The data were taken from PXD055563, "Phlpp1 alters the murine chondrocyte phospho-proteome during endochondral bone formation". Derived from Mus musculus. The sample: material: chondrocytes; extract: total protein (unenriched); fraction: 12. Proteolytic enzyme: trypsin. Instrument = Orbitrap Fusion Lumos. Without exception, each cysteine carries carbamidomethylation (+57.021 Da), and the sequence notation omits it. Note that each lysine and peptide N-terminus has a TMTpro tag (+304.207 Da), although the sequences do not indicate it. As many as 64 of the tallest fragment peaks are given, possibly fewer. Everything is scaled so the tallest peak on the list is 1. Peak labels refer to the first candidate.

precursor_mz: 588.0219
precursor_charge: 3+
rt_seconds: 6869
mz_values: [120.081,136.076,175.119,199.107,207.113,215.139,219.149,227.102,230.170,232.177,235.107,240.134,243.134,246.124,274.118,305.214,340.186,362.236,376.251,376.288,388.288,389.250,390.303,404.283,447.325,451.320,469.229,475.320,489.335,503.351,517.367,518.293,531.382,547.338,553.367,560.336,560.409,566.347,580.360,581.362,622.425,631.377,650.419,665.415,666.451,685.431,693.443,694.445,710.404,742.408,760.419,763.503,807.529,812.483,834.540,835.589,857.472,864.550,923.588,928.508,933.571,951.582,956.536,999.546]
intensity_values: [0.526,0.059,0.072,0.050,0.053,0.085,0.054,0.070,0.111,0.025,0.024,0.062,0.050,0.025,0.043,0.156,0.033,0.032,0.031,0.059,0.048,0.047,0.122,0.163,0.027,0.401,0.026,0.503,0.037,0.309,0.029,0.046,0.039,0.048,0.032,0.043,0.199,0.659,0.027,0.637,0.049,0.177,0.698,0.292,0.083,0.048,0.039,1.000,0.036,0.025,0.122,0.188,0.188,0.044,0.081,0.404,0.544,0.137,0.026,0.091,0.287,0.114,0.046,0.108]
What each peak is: [(175.12, "y_1 +R"), (389.25, "y_3 +TL"), (518.29, "y_4 +E"), (631.38, "y_5 +L"), (760.42, "y_6 +E"), (857.47, "y_7 +P"), (928.51, "y_8 +A"), (999.55, "y_9 +A"), (404.28, "b_1 +V"), (503.35, "b_2 +V"), (650.42, "b_3 +F"), (763.50, "b_4 +I"), (834.54, "b_5 +A"), (742.41, "y_6-H2O"), (376.29, "a_1"), (622.43, "a_3"), (240.13, "int AAP"), (340.19, "int PEL"), (469.23, "int PELE"), (120.08, "F immonium"), (305.21, "whole tag")]
Likeliest peptide: VVFIAAPELETLR, 0.99
Modifications: only the fixed ones; Explained intensity: 36%; Protein's organism: Mus musculus; Measured neutral mass: 1761.044 Da; Specificity: one end was not made by the enzyme; Order taken from the database: T11-L12